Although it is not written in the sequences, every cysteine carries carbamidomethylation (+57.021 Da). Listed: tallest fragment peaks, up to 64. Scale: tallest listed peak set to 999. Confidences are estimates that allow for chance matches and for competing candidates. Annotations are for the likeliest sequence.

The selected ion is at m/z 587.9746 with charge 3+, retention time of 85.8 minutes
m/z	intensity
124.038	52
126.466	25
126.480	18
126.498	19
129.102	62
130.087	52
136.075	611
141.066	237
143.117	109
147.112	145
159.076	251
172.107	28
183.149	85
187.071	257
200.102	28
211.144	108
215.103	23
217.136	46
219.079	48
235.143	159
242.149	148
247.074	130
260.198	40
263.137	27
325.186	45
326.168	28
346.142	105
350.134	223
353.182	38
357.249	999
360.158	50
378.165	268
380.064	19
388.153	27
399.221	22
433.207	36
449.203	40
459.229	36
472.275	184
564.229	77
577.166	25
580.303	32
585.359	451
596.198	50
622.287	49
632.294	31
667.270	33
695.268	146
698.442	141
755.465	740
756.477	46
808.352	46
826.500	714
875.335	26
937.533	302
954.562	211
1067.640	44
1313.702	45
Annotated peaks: 147.11 y1 +K | 260.20 y2 +L | 357.25 y3 +P | 472.28 y4 +D | 585.36 y5 +L | 698.44 y6 +I | 755.47 y7 +G | 826.50 y8 +A | 954.56 y9 +Q | 1067.64 y10 +I | 1313.70 y12 +DM | 187.07 b2 +GE | 350.13 b3 +Y | 449.20 b4 +V | 564.23 b5 +D | 695.27 b6 +M | 808.35 b7 +I | 129.10 y1-H2O | 130.09 y1-NH3 | 937.53 y9-NH3 | 159.08 a2 | 667.27 a6 | 172.11 internal-QA-CO | 183.15 internal-PL-CO | 200.10 internal-QA | 211.14 internal-PL | 215.10 internal-VD | 219.08 internal-DM-CO | 235.14 internal-YV-CO | 242.15 internal-IQ | 247.07 internal-DM | 263.14 internal-YV | 326.17 internal-LDP | 346.14 internal-VDM | 360.16 internal-DMI | 378.17 internal-YVD | 399.22 internal-GILD | 459.23 internal-VDMI | 136.08 imm Y
Possible identities:
- GEYVDMIQAGILDPLK (prob. 99%)
Mods: none; Elemental formula: C79H128N18O25S; Monoisotopic mass: 1760.9019 Da; Share of listed intensity explained: 88%; Bond coverage: 14 of 15; Species: Sordaria macrospora; Residues the ladder does not order: G1-E2

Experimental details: The sample comes from Sordaria macrospora. Conditions of this sample: strain: R19027 (wild type); genotype: wild type; genome: PRJNA391581; material: mycelium; time: 7 days; medium: BMM liquid medium; method: trypsin digestion, pH 8. Proteolysis was carried out with trypsin.